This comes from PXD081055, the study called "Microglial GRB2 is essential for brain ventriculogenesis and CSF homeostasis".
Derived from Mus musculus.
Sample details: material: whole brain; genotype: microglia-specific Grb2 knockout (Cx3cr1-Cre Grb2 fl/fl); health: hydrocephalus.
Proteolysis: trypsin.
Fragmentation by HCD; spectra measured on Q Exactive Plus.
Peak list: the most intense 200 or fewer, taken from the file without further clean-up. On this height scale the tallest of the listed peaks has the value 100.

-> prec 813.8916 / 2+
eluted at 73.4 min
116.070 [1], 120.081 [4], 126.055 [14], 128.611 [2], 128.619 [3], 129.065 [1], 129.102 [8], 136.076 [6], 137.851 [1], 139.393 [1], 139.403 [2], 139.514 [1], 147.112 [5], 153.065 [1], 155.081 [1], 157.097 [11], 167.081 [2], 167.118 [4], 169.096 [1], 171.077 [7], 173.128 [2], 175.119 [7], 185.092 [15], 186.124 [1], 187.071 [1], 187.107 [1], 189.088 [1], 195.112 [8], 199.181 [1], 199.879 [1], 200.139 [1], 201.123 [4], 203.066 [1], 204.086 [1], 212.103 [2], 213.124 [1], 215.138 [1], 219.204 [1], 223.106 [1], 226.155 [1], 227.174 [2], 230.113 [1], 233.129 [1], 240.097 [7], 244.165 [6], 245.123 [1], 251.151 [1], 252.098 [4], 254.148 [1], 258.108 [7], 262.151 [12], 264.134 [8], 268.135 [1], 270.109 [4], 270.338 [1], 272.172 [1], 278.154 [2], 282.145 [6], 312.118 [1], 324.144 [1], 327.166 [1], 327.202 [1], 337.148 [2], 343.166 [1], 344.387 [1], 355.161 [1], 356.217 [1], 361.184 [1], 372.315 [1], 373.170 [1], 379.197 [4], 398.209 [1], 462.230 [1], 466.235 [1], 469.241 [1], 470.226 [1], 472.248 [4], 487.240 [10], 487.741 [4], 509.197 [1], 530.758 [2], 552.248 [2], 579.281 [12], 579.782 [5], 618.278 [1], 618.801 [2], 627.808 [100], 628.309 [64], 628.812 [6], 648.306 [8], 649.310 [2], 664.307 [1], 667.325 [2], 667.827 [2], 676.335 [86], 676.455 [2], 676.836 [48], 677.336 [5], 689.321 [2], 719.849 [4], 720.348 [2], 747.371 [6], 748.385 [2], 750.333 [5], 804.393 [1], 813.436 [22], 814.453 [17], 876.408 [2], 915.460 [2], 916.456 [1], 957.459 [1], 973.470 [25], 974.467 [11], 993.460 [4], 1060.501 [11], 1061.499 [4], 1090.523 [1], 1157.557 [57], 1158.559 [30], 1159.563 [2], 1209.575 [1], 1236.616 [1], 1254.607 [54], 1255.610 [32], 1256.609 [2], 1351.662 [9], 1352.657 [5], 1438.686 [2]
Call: STSPPPSPEVWAESR
Confidence in the match: firm, 99%
Not ruled out: none
Molecular formula: C71H107N19O25
Calculated mass: 1625.7686 Da
Matched intensity: 79%
Bond coverage: 12 of 14
Taxon: Mus musculus
Observed mass: 1625.769 Da
Peak identities: [(157.097, "int. SP-CO"), (167.081, "int. SP-H2O"), (167.118, "int. PP-CO"), (171.077, "b2-H2O"), (175.119, "y1"), (185.092, "int. SP"), (189.088, "b2"), (195.112, "int. PP"), (245.123, "y2-NH3"), (258.108, "b3-H2O"), (262.151, "y2"), (264.134, "int. SPP-H2O"), (282.145, "int. SPP"), (355.161, "b4-H2O"), (373.170, "b4"), (379.197, "int. SPPP"), (462.230, "y4"), (470.226, "b5"), (487.240, "y8(2+)"), (487.741, "y8(2+) isotope"), (530.758, "y9(2+)"), (579.281, "y10(2+)"), (579.782, "y10(2+) isotope"), (618.801, "y11-H2O(2+)"), (627.808, "y11(2+)"), (628.309, "y11(2+) isotope"), (628.812, "y11(2+) 2nd isotope"), (648.306, "y5"), (649.310, "y5 isotope"), (667.325, "y12-H2O(2+)"), (667.827, "y12-H2O(2+) isotope"), (676.335, "y12(2+)"), (676.836, "y12(2+) isotope"), (677.336, "y12(2+) 2nd isotope"), (719.849, "y13(2+)"), (720.348, "y13(2+) isotope"), (747.371, "y6"), (876.408, "y7"), (973.470, "y8"), (974.467, "y8 isotope"), (1060.501, "y9"), (1061.499, "y9 isotope"), (1157.557, "y10"), (1158.559, "y10 isotope"), (1159.563, "y10 2nd isotope"), (1254.607, "y11"), (1255.610, "y11 isotope"), (1256.609, "y11 2nd isotope"), (1351.662, "y12"), (1352.657, "y12 isotope"), (1438.686, "y13")]